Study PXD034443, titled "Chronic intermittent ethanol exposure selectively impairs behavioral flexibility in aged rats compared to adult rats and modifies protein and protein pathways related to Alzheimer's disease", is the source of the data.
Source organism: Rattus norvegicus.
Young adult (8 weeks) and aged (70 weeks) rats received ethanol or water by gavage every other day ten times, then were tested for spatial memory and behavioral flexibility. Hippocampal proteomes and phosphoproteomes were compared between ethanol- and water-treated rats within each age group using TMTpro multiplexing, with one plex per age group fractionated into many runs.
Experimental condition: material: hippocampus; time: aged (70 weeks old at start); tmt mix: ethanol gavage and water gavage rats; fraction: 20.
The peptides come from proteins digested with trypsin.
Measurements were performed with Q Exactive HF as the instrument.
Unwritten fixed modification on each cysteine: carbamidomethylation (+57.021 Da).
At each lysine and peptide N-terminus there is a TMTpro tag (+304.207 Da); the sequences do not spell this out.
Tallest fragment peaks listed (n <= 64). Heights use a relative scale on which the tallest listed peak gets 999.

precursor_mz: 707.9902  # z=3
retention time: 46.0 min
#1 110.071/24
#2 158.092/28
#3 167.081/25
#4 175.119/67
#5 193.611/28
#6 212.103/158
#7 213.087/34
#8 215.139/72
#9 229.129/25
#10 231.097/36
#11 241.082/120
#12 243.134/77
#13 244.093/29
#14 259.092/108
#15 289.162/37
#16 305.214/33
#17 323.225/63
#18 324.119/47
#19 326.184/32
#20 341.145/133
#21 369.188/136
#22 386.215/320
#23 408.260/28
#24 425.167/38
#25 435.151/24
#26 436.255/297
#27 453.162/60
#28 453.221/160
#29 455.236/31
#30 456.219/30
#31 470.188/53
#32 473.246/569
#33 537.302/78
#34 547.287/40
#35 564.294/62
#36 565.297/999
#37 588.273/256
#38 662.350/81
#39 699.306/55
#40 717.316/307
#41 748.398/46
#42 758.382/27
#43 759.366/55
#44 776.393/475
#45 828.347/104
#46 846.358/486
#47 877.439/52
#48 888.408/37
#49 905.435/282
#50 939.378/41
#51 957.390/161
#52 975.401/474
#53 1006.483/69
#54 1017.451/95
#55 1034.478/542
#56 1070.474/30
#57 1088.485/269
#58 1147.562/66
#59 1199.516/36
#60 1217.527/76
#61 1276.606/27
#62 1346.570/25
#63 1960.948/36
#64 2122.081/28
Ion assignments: 175.119 [y(1)]; 289.162 [y(3)]; 386.215 [y(4)]; 193.611 [y(4)++]; 473.246 [y(5)]; 588.273 [y(6)]; 717.316 [y(7)]; 846.358 [y(8)]; 975.401 [y(9)]; 1088.485 [y(10)]; 1217.527 [y(11)]; 1346.570 [y(12)]; 436.255 [b(1)]; 565.297 [b(2)]; 662.350 [b(3)]; 776.393 [b(4)]; 905.435 [b(5)]; 1034.478 [b(6)]; 1147.562 [b(7)]; 1276.606 [b(8)]; 158.092 [y(1)-NH3]; 369.188 [y(4)-NH3]; 455.236 [y(5)-H2O]; 456.219 [y(5)-NH3]; 699.306 [y(7)-H2O]; 828.347 [y(8)-H2O]; 957.390 [y(9)-H2O]; 1070.474 [y(10)-H2O]; 1199.516 [y(11)-H2O]; 547.287 [b(2)-H2O]; 758.382 [b(4)-H2O]; 759.366 [b(4)-NH3]; 888.408 [b(5)-NH3]; 1017.451 [b(6)-NH3]; 408.260 [a(1)]; 537.302 [a(2)]; 748.398 [a(4)]; 877.439 [a(5)]; 1006.483 [a(6)]; 212.103 [internal PN]; 215.139 [internal EL-CO]; 231.097 [internal EE-CO]; 241.082 [internal EE-H2O]; 243.134 [internal EL]; 244.093 [internal NE]; 259.092 [internal EE]; 341.145 [internal EPN]; 470.188 [internal EPNE]; 305.214 [intact tag]
Rank 1: MEPNEELEEEDSPGGR (high)
Formula: C80[13C]7H137N21[15N]2O36S | Mass error: -0.2 ppm | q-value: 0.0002 | Protein: UPF0696 protein C11orf68 homolog (Bles03, Q566Q8) | Position in protein: 42-57 | Protein's organism: Rattus norvegicus | Precursor neutral mass: 2120.949 Da | Residues whose order the peaks leave open: none